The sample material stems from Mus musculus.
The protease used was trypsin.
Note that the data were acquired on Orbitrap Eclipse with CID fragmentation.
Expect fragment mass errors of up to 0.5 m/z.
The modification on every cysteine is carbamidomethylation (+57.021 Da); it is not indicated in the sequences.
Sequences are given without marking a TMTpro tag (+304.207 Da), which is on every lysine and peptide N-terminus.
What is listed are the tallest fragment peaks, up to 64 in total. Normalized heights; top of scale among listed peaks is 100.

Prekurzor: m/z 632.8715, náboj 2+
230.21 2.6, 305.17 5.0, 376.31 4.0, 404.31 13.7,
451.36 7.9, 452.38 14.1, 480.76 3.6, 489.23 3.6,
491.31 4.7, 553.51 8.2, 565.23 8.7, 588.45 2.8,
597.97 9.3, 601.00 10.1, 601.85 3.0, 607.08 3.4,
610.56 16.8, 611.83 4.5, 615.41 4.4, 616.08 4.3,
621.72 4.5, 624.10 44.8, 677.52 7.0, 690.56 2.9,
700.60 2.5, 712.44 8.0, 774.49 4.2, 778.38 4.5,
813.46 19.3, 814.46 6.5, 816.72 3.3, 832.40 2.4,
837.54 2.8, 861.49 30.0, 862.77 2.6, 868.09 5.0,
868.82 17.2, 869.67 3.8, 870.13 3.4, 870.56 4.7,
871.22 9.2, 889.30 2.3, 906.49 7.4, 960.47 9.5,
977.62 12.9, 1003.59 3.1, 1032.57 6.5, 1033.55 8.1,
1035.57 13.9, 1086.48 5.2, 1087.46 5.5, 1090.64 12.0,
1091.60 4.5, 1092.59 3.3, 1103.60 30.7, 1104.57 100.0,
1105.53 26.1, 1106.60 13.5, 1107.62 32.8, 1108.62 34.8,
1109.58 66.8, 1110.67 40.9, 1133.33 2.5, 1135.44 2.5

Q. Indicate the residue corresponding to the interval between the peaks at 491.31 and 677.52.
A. Here the gap is 186.21, a match for tryptophan (W) with its residue mass of 186.08.

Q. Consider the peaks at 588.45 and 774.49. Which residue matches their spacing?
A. Difference 186.04, in line with tryptophan (W) (residue mass 186.08).

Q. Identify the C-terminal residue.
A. Arginine (R).

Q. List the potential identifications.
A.
- VSWTQALR | 99%

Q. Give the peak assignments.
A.
376.31,a1
404.31,b1
491.31,b2
588.45,y5
624.10,parent-18^2+
677.52,b3
774.49,y6
778.38,b4
861.49,y7
906.49,b5
960.47,b6-17
977.62,b6
1090.64,b7
1091.60,b7 isotope

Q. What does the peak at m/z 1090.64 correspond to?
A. Peak m/z 1090.64 -> b7: the first 7 residues (VSWTQAL), charge 1+.

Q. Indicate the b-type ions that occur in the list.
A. b1, b2, b3, b4, b5, b6 and b7.